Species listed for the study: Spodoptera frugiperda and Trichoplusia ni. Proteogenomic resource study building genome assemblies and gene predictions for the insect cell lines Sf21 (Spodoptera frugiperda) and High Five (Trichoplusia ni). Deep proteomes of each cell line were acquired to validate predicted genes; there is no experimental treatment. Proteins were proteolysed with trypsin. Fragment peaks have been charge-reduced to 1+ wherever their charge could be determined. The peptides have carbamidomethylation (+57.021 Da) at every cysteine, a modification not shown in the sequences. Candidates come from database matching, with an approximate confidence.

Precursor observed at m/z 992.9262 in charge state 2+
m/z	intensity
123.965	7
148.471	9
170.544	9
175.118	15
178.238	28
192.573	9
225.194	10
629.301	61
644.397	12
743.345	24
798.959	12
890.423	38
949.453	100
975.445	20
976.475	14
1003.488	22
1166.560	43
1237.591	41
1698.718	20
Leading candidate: GGTAGCDEAYIFNPDNQR (high)
Modified residues: only the fixed ones; Molecular formula: C82H121N25O31S; Precursor error: -0.1 ppm; Intensity explained: 53%; Bonds covered: 8 of 17; Organism: Trichoplusia ni; Measured neutral mass: 1983.838 Da; Stretches of unproven order: G1-A4, G5-E8, P14-Q17
Fragment assignments: 629.301 is y5, 1166.560 is y9, 1237.591 is y10, 890.423 is y7, 743.345 is y6, 1003.488 is y8, 1698.718 is y14, 175.118 is y1